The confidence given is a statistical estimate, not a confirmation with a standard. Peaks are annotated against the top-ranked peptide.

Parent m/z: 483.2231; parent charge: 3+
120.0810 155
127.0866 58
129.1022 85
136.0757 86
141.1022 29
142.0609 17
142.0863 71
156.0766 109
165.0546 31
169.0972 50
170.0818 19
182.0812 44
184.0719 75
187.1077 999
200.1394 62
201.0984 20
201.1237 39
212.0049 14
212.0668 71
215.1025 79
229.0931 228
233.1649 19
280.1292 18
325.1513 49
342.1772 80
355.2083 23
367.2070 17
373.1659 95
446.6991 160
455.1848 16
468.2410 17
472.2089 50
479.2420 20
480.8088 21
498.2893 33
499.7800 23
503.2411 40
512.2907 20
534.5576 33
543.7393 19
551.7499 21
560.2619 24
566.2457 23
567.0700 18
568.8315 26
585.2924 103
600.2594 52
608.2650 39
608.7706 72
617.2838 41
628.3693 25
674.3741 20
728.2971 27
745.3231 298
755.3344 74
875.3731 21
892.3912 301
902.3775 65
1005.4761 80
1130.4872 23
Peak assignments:
- F immonium, 120.0810
- y_1, 156.0766
- a_2, 187.1077
- internal-NN-CO, 201.0984
- b_2, 215.1025
- internal-NN, 229.0931
- internal-NNL, 342.1772
- y_5 2+, 373.1659
- y_6 2+, 446.6991
- y_3-NH3, 455.1848
- y_3, 472.2089
- y_7 2+, 503.2411
- y_8-NH3 2+, 551.7499
- y_8 2+, 560.2619
- y_4, 585.2924
- y_9-NH3 2+, 608.7706
- y_9 2+, 617.2838
- y_5-NH3, 728.2971
- y_5, 745.3231
- y_6, 892.3912
- y_7, 1005.4761
First choice: DVNNLFC[Carbamidomethyl]LRC[Carbamidomethyl]H
Conf.: 99%
Next best: none
Modified residues: carbamidomethylation on C7 and carbamidomethylation on C10; Elemental formula: C60H94N20O18S2; Precursor error: -1.5 ppm; Bonds covered: 8 of 10; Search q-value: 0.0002; Protein match: LIM domain-containing protein (LOC113496330, A0A7E5VSH9); Position in protein: 189-199; Protein's organism: Trichoplusia ni; Precursor neutral mass: 1446.647 Da

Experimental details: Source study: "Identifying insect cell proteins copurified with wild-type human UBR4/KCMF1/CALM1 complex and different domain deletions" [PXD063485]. The biological material was derived from Trichoplusia ni. Conditions of this sample: strain: High Five cells; material: purified recombinant human UBR4/KCMF1/CALM1 complex with copurified insect proteins; extract: HisTrap affinity and size-exclusion purification. The protease here was Asp-N. Mass spectrometer: Orbitrap Exploris 480. Fragmentation method: HCD.